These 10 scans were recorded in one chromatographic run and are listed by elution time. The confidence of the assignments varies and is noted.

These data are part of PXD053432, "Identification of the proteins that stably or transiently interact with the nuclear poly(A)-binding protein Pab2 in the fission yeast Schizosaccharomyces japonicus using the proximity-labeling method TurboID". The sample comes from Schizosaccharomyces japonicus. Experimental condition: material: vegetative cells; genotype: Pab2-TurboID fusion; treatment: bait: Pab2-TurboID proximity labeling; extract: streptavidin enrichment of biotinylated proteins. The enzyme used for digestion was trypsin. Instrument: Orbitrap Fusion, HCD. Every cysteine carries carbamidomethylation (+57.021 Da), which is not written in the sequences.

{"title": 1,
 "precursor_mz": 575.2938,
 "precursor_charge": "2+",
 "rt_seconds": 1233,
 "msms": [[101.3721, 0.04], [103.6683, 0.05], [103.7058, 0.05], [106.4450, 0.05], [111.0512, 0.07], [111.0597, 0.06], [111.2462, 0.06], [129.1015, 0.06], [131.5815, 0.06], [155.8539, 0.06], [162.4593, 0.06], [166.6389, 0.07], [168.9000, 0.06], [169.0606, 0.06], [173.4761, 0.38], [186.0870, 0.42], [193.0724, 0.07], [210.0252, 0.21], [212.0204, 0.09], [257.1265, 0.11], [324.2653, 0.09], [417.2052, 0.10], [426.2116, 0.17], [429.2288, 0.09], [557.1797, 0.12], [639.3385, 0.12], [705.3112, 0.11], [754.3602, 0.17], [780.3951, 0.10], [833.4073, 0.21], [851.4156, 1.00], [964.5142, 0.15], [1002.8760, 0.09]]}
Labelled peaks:
- y5, 639.34
- y6 +N(+0.98), 754.36
- y7 +P, 851.42
- y7^2+, 426.21
- y8 +L, 964.51
- b2 +GQ, 186.09
- y1-H2O, 129.10
- b2-NH3, 169.06
- PN(+0.98)AHFH internal, 705.31
Suggested sequence: GQLPN(+0.98)AHFHK (highly likely)
Chemical formula: C52H76N16O14 | Intensity explained: 49% | Bond coverage: 4 of 9 | Source protein: 60S ribosomal protein L13 (rpl13b, B6JYE7) | Taxon: Schizosaccharomyces japonicus

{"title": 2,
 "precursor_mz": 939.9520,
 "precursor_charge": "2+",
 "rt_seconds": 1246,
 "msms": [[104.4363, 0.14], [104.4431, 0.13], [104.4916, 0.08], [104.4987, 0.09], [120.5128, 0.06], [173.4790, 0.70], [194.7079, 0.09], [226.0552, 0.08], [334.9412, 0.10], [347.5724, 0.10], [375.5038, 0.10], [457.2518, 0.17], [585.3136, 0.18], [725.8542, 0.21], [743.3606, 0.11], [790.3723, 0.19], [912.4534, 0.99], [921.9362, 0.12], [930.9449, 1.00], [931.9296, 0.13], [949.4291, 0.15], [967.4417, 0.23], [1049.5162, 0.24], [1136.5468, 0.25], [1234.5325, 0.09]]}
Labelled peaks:
- y4, 457.25
- y6 +GA, 585.31
- y9 +PTE, 912.45
- y10 +H, 1049.52
- y11 +S, 1136.55
- y14^2+ +SNL, 725.85
- y15^2+ +E, 790.37
- b7, 743.36
- b9 +SH, 967.44
- b9-H2O, 949.43
- prec-H2O^2+, 930.94
Suggested sequence: EAVESNLSHPTEGAPQGR (highly likely)
Chemical formula: C77H123N25O30 | Intensity explained: 65% | Bond coverage: 7 of 17 | Source protein: Serpine1 like protein (oga1, B6K6P6) | Taxon: Schizosaccharomyces japonicus

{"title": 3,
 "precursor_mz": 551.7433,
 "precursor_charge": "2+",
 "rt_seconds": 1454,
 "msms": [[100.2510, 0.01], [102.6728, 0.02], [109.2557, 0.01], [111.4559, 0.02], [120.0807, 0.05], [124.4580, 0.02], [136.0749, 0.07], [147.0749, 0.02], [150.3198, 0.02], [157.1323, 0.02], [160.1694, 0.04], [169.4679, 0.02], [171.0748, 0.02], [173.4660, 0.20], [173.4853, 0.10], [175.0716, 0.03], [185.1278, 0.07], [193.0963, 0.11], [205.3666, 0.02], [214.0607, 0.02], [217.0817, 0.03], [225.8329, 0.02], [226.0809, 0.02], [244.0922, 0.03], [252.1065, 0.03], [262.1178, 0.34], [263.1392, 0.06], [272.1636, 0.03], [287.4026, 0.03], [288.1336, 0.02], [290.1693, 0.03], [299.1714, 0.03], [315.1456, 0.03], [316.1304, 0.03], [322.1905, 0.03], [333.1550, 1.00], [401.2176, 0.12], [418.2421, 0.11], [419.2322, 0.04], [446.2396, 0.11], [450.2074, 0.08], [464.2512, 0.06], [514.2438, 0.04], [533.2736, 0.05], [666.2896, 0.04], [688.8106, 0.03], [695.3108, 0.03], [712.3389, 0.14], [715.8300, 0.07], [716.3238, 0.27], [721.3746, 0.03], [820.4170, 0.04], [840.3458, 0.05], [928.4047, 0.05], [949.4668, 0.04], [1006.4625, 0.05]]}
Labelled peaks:
- y2 +PF, 263.14
- y4 +HN, 514.24
- y6 +PT, 712.34
- y8 +SE, 928.40
- b2 +SS, 175.07
- b8, 840.35
- y6-NH3, 695.31
- b3-H2O, 244.09
- a2, 147.07
- immonium F, 120.08
Suggested sequence: SSSEPTHNPF (about even)

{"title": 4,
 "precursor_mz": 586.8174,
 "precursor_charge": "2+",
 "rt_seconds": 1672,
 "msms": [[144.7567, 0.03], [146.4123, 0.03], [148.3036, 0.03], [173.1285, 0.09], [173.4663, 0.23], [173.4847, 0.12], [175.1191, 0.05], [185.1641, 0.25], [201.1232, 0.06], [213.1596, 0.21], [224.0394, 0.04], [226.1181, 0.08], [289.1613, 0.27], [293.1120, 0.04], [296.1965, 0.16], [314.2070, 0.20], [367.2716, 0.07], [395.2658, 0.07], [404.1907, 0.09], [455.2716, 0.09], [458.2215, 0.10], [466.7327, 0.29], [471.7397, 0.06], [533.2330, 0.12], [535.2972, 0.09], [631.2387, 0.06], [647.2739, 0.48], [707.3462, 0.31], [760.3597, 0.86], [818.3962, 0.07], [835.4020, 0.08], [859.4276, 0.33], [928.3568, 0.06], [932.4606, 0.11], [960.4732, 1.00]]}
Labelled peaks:
- y1 +R, 175.12
- y2 +N, 289.16
- y3 +N(+0.98), 404.19
- y4 +E, 533.23
- y5 +N, 647.27
- y6 +I, 760.36
- y7 +V, 859.43
- y8 +T, 960.47
- b2 +VL, 213.16
- b3 +T, 314.21
- y8-H2O^2+, 471.74
- b3-H2O, 296.20
- b4-H2O, 395.27
- a2, 185.16
- TV-CO internal, 173.13
- TV internal, 201.12
Suggested sequence: VLTVINEN(+0.98)NR (highly likely)
Chemical formula: C49H85N15O18 | Intensity explained: 69% | Bond coverage: 8 of 9 | Source protein: 60S ribosomal protein L35 (rpl35, B6JWH3) | Taxon: Schizosaccharomyces japonicus

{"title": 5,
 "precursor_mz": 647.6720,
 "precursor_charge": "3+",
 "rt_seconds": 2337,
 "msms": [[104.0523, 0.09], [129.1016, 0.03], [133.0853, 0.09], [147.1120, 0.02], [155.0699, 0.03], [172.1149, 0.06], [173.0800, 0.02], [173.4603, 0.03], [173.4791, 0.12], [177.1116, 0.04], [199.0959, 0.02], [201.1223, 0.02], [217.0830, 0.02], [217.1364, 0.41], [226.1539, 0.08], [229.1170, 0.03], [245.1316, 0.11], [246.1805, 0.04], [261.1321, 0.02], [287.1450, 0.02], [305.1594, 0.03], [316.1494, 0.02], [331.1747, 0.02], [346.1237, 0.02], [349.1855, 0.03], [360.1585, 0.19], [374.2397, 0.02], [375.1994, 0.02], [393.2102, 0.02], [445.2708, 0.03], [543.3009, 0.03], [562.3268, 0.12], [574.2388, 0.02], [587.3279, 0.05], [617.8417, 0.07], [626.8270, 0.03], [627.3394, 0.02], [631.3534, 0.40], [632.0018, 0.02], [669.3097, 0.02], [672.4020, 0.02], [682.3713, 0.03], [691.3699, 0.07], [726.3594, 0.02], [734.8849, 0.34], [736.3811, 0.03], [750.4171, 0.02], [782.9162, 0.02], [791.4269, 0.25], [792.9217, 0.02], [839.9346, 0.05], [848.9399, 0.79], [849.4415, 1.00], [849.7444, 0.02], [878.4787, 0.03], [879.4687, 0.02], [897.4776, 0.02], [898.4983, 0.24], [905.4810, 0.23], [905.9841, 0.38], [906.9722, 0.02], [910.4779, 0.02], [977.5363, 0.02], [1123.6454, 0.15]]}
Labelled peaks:
- y1 +K, 147.11
- y2 +V, 246.18
- y3 +Q, 374.24
- y6 +NIA, 672.40
- y8 +PE, 898.50
- y10 +PK, 1123.65
- y10^2+, 562.33
- y12^2+ +EE, 691.37
- y13^2+ +S, 734.88
- y14^2+ +L, 791.43
- y15^2+ +D, 848.94
- y16^2+ +L, 905.48
- b2 +ML, 245.13
- b3 +D, 360.16
- y1-H2O, 129.10
- y11-H2O^2+, 617.84
- y14-NH3^2+, 782.92
- y15-H2O^2+, 839.93
- a2, 217.14
- LS internal, 201.12
- SE internal, 217.08
- PK internal, 226.15
- LD internal, 229.12
- DLS internal, 316.15
- SEE internal, 346.12
- immonium M, 104.05
- y15^2+ 13C, 849.44
- y16^2+ 13C, 905.98
Suggested sequence: MLDLSEEPKPENIAQVK (almost certain)
Chemical formula: C84H141N21O29S | Intensity explained: 77% | Bond coverage: 11 of 16 | Termini: one end was not made by the enzyme

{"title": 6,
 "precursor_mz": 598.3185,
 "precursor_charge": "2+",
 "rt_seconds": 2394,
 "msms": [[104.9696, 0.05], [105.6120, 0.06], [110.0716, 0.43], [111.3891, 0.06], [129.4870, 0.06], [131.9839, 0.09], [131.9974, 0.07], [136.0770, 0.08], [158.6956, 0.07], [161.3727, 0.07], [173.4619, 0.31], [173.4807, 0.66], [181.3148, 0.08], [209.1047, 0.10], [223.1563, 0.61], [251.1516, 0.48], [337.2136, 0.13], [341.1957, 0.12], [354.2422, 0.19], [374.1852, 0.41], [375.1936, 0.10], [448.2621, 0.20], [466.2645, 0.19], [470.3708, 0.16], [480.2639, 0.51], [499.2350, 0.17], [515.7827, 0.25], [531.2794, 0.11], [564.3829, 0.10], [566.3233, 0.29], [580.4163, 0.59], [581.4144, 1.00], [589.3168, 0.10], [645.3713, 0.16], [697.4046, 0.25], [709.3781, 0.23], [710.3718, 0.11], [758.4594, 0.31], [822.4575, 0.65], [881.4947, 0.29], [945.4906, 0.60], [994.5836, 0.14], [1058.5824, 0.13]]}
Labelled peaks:
- y3 +HAF, 374.19
- y6 +PLL, 697.40
- y8 +TM(+15.99), 945.49
- y9 +I, 1058.58
- b2 +HI, 251.15
- b4 +TM(+15.99), 499.24
- b6 +PL, 709.38
- b7 +L, 822.46
- b8^2+ +H, 480.26
- b9^2+ +A, 515.78
- y8-CH4SO, 881.49
- y9-CH4SO, 994.58
- b6-CH4SO, 645.37
- b7-CH4SO, 758.46
- a2, 223.16
- prec-CH4SO^2+, 566.32
- prec-H2O^2+, 589.32
- HA internal, 209.10
- immonium H, 110.07
Suggested sequence: HITM(+15.99)PLLHAF (almost certain)
Chemical formula: C56H86N14O13S | Intensity explained: 57% | Bond coverage: 7 of 9 | Source protein: Dihydroorotate dehydrogenase (quinone), mitochondrial (ura3, B6JXQ5) | Taxon: Schizosaccharomyces japonicus | Termini: one end was not made by the enzyme

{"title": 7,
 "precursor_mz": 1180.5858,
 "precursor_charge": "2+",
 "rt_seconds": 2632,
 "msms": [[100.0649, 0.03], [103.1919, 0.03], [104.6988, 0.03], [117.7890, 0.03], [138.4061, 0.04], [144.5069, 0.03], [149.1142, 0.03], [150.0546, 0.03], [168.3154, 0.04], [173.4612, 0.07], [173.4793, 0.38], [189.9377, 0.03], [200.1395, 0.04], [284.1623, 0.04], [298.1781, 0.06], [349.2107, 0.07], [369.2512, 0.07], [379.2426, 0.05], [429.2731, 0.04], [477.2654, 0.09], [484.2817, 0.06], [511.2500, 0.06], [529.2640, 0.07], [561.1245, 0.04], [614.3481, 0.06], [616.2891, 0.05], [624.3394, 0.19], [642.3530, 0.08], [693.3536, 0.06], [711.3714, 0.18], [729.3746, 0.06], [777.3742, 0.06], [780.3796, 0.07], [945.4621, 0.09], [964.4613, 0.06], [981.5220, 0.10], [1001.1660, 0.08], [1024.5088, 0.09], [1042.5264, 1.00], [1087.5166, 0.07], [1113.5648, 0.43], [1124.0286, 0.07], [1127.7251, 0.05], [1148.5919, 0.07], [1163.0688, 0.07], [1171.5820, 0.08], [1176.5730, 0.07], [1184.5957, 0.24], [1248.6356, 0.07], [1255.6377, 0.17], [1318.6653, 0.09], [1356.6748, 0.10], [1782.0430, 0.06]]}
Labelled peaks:
- y3 +TTK, 349.21
- y5 +GA, 477.27
- y6 +F, 624.34
- y7 +S, 711.37
- y9 +SF, 945.46
- y10 +P, 1042.53
- y11 +A, 1113.56
- y12 +A, 1184.60
- y13 +A, 1255.64
- y14 +T, 1356.67
- y24^2+, 1124.03
- b3 +LPS, 298.18
- b5 +VS, 484.28
- b7 +SA, 642.35
- b8 +S, 729.37
- b13, 1176.57
- b15 +AA, 1318.67
- y7-H2O, 693.35
- y10-H2O, 1024.51
- b4-H2O, 379.24
- b12-H2O, 1087.52
- a13, 1148.59
- prec-H2O^2+, 1171.58
- PSV internal, 284.16
- PSVSSA internal, 529.26
Suggested sequence: LPSVSSASSTSTAAAPSFSFGATTK (almost certain)
Chemical formula: C102H162N26O38 | Intensity explained: 67% | Bond coverage: 15 of 24 | Source protein: Nucleoporin Nup61 (nup61, B6K6F2) | Taxon: Schizosaccharomyces japonicus

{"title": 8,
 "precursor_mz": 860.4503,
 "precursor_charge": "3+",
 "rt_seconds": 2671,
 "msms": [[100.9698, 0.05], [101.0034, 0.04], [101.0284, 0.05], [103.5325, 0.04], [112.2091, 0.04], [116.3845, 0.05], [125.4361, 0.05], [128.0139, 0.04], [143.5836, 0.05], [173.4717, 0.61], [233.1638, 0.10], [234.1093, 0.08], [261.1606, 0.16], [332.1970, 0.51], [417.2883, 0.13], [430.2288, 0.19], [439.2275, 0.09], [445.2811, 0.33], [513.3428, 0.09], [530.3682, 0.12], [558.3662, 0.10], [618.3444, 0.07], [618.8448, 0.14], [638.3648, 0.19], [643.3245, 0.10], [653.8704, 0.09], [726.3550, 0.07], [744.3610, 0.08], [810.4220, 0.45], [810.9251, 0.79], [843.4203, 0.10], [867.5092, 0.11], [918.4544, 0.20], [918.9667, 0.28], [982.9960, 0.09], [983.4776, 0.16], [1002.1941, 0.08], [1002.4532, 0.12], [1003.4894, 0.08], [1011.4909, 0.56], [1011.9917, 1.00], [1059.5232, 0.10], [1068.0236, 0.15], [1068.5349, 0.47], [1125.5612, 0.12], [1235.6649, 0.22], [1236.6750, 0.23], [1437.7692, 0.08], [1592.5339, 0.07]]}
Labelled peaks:
- y6, 638.36
- y8 +TK, 867.51
- y12, 1235.66
- y12^2+, 618.34
- y13^2+ +A, 653.87
- y16^2+ +PSE, 810.42
- y18^2+ +DT, 918.45
- y19^2+ +E, 983.00
- y20^2+ +G, 1011.49
- y21^2+ +L, 1068.02
- b2 +LF, 261.16
- b3 +A, 332.20
- b4 +L, 445.28
- b5 +L, 558.37
- y21-NH3^2+, 1059.52
- a2, 233.16
- a4, 417.29
- a5, 530.37
- AETK internal, 430.23
- y16^2+ 13C, 810.93
- y20^2+ 13C, 1011.99
- y12 13C, 1236.68
Suggested sequence: LFALLGEDTPSEAPAAETKPTPAPR (highly likely)
Chemical formula: C115H183N29O38 | Intensity explained: 65% | Bond coverage: 11 of 24 | Source protein: Serpine1 like protein (oga1, B6K6P6) | Taxon: Schizosaccharomyces japonicus | Termini: one end was not made by the enzyme

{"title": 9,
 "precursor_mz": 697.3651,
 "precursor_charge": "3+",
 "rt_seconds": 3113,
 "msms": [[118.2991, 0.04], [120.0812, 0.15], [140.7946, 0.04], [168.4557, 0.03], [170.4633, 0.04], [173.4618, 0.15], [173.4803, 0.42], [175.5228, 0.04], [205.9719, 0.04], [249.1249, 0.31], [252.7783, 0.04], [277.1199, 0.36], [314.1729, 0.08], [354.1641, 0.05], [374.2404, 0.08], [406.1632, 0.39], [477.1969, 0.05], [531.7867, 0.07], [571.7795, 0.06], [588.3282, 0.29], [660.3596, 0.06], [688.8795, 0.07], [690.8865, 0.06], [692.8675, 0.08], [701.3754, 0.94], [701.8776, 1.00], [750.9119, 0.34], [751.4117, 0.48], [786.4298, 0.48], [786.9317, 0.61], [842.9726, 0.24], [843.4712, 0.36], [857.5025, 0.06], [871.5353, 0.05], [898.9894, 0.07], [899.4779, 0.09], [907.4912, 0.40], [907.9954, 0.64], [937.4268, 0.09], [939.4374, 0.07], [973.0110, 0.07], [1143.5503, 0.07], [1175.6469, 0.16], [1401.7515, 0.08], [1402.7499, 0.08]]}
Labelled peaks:
- y3 +NIK, 374.24
- y11, 1175.65
- y11^2+, 588.33
- y13 +PE, 1401.75
- y13^2+, 701.38
- y14^2+ +V, 750.91
- y15^2+ +A, 786.43
- y16^2+ +I, 842.97
- y17^2+ +E, 907.49
- b2 +FE, 277.12
- b3 +E, 406.16
- y13-NH3^2+, 692.87
- y17-NH3^2+, 898.99
- a2, 249.12
- EIA internal, 314.17
- immonium F, 120.08
- y13^2+ 13C, 701.88
- y14^2+ 13C, 751.41
- y15^2+ 13C, 786.93
- y16^2+ 13C, 843.47
- y17^2+ 13C, 908.00
- y13 13C, 1402.75
Suggested sequence: FEEIAVPEPGQGEVLVNIK plus a sodium ion in place of a proton (+21.982 Da), site not determined (about even)

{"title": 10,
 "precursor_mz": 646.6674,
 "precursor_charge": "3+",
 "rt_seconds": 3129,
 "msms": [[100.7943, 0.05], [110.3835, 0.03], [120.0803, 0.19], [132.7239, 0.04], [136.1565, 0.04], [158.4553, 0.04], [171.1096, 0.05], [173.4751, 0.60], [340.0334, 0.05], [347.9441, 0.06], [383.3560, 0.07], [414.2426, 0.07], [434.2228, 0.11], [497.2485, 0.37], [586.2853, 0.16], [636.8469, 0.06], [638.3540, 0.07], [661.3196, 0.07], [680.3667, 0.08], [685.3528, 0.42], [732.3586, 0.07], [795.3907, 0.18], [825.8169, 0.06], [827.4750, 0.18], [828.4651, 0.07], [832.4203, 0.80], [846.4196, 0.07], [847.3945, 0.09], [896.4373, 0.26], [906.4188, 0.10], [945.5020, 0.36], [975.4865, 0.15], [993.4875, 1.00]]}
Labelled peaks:
- y4, 434.22
- y6 +FV, 680.37
- y7 +D, 795.39
- y8 +T, 896.44
- y9 +P, 993.49
- y9^2+, 497.25
- b5, 586.29
- b6 +V, 685.35
- b7 +F, 832.42
- b8 +L, 945.50
- y9-H2O, 975.49
- PTDFVT internal, 661.32
- immonium F, 120.08
Suggested sequence: KN(+0.98)NVEVFLPTDFVTADK (about even); or KNN(+0.98)VEVFLPTDFVTADK (about even)
Localization is not certain.
Source protein: Phosphoglycerate kinase (pgk1, B6K4U7) | Taxon: Schizosaccharomyces japonicus